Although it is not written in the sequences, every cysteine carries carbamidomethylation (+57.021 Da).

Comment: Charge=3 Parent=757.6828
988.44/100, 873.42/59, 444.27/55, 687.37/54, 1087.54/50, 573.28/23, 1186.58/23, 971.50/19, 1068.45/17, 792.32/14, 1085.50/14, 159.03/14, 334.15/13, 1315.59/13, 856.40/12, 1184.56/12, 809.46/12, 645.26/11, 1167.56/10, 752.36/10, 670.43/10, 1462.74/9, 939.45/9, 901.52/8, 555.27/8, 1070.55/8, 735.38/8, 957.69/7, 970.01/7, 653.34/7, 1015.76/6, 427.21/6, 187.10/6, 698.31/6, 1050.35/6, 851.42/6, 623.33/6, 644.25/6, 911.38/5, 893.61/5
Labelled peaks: immonium W = 159.03, b2+ = 187.10, b3+ = 334.15, y4-NH3+ = 427.21, y4+ = 444.27, y5-H2O+ = 555.27, y5+ = 573.28, b6-H2O+ = 644.25, b6-NH3+ = 645.26, y6-NH3+ = 670.43, y6+ = 687.37, b7-NH3+ = 792.32, b7+ = 809.46, y7-NH3+ = 856.40, y7+ = 873.42, b8-NH3+ = 939.45, y8-NH3+ = 971.50, y8+ = 988.44, b9-NH3+ = 1068.45, y9-NH3+ = 1070.55, b9+ = 1085.50, y9+ = 1087.54, b10-NH3+ = 1167.56, b10+ = 1184.56, y10+ = 1186.58, y11+ = 1315.59, y12+ = 1462.74
Hits:
#1 GEFVDNFFEVVDWNEPATR | very high
Elemental formula: C104H143N25O33; Calculated mass: 2270.0280 Da; Precursor mass error: -0.6 ppm; Share of listed intensity explained: 87%; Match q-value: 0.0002

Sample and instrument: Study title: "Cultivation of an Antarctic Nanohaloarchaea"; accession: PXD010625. The sample: run type: fraction series; organism: Candidatus Nanohaloarchaeum antarcticus with Halorubrum lacusprofundi (enrichment co-culture); material: cells (whole cell protein extract); extract: SDS-PAGE gel slice, in-gel trypsin digest; fraction: gel slice below 52 kDa. Protease: trypsin. Mass spectrometer used: Orbitrap Fusion Lumos. Expect fragment mass errors of up to 0.5 m/z.